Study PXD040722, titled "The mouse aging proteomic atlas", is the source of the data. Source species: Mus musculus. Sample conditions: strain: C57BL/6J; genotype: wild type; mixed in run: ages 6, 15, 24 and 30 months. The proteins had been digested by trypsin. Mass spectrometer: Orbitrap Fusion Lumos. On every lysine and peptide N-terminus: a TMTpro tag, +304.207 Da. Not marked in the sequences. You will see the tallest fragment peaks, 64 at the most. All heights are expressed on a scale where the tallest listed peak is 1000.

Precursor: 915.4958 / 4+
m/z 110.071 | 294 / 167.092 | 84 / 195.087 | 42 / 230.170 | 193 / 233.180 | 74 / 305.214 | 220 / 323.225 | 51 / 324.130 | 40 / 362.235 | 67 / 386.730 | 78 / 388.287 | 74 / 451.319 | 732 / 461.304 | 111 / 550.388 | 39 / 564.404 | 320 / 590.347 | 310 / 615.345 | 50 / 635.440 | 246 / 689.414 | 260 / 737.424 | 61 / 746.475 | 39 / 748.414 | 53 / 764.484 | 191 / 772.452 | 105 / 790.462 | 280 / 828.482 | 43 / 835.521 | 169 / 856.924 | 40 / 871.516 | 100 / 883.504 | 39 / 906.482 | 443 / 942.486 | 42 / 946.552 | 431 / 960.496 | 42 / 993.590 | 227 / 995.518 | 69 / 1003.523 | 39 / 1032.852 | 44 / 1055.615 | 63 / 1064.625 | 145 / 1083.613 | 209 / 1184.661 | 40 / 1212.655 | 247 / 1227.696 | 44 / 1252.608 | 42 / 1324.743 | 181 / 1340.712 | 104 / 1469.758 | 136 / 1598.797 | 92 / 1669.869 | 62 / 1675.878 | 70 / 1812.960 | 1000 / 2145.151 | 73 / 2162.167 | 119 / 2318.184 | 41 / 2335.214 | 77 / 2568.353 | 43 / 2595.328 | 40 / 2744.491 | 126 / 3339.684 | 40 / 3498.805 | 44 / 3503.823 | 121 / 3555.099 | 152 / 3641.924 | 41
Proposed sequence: GVEVTVGHEQEEGGKW(kyn)PYAGTAEAIK
Probability correct: 90%
Mods: oxidation to kynurenine on W16
Chemical formula: C144[13C]21H259N35[15N]6O51
Theoretical neutral mass: 3657.9460 Da
Matched intensity: 65%
Bond coverage: 22 of 25
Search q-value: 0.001
Order not shown by the fragments: V6-G7, G20-T21
Marked peaks: imm H = 110.071, internal GH-CO = 167.092, internal GH = 195.087, whole tag = 305.214, internal GHE = 324.130, b1 = 362.235, y1 = 451.319, b2 = 461.304, y2 = 564.404, b3 = 590.347, y3 = 635.440, b4 = 689.414, internal GGKW(kyn) = 737.424, y4-H2O = 746.475, y4 = 764.484, b5-H2O = 772.452, b5 = 790.462, y5 = 835.521, b14^2 = 856.924, b6-H2O = 871.516, internal KW(kyn)PY = 883.504, b7 = 946.552, y7 = 993.590, a8 = 1055.615, y8 = 1064.625, b8 = 1083.613, a9 = 1184.661, b9 = 1212.655, y9 = 1227.696, y10 = 1324.743, b10 = 1340.712, b11 = 1469.758, b12 = 1598.797, b15 = 2145.151, b16-NH3 = 2318.184, b16 = 2335.214, b18 = 2595.328